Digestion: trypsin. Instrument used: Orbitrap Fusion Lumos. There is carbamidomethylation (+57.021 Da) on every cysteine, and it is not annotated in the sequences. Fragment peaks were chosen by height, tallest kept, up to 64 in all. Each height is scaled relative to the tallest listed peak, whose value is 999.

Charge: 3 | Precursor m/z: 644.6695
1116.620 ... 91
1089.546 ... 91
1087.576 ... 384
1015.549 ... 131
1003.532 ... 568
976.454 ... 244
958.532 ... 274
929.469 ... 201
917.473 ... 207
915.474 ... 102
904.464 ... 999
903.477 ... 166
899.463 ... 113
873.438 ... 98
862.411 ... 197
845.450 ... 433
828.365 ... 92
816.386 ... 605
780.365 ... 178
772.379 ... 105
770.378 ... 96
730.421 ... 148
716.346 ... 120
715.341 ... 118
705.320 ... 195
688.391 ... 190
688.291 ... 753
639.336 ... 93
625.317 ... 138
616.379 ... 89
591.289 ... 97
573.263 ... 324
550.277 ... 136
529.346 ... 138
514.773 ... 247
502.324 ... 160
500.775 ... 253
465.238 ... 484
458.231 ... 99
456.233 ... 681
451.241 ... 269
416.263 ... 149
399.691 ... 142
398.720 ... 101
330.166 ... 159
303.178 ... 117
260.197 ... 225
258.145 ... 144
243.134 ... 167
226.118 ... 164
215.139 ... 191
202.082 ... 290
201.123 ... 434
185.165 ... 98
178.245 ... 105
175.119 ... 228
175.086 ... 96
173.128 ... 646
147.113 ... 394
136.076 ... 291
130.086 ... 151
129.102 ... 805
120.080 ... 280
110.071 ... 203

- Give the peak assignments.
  {"129.102": "y1-H2O", "130.086": "y1-NH3", "147.113": "y1", "215.139": "internal EL-CO", "243.134": "internal EL", "260.197": "y2", "399.691": "b7-H2O++", "456.233": "b8-H2O++", "465.238": "b8++", "502.324": "y4", "514.773": "b9++", "573.263": "b5", "688.291": "b6", "688.391": "y6", "780.365": "b14++", "816.386": "b7", "904.464": "y8", "929.469": "b8", "1003.532": "y9", "1116.620": "y10"}

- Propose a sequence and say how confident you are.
  DRETADKLVSEAN[+0.9840]ELIK 98%